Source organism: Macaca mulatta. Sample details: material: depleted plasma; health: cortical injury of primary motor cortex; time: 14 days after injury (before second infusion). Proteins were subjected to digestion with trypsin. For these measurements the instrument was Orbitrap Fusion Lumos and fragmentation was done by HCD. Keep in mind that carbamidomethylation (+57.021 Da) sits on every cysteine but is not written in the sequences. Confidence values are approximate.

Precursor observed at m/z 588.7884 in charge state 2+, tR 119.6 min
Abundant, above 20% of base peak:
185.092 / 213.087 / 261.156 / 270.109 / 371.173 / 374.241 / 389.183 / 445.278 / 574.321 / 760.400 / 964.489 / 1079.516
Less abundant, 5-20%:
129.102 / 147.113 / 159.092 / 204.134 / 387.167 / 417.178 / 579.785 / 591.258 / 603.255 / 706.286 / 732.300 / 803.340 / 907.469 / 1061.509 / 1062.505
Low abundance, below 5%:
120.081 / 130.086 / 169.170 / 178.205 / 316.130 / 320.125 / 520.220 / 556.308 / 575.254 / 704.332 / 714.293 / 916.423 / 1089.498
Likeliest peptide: PDGFWEALGGK - 0.99
Modified residues: none; Intensity explained: 93%; Backbone bonds with an ion: 10 of 10; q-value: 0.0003; Cleavage: one end was not made by the enzyme; Order not shown by the fragments: none
Ions assigned: 1079.52: y10+ | 760.40: y7+ | 964.49: y9+ | 213.09: b2+ | 261.16: y3+ | 270.11: b3+ | 445.28: y5+ | 389.18: a4+ | 185.09: a2+ | 574.32: y6+ | 374.24: y4+ | 417.18: b4+ | 907.47: y8+ | 204.13: y2+ | 129.10: y1-H2O+ | 387.17: internal-WEA | 803.34: b7+ | 159.09: imm W | 579.79: parent-H2O++ | 147.11: y1+ | 732.30: b6+ | 603.26: b5+ | 1062.51: y10-H2O+ isotope | 1061.51: y10-H2O+ | 556.31: y6-H2O+ | 316.13: internal-WE | 130.09: y1-NH3+ | 120.08: imm F | 320.13: internal-DGF | 714.29: b6-H2O+ | 520.22: internal-GFWE | 916.42: b8+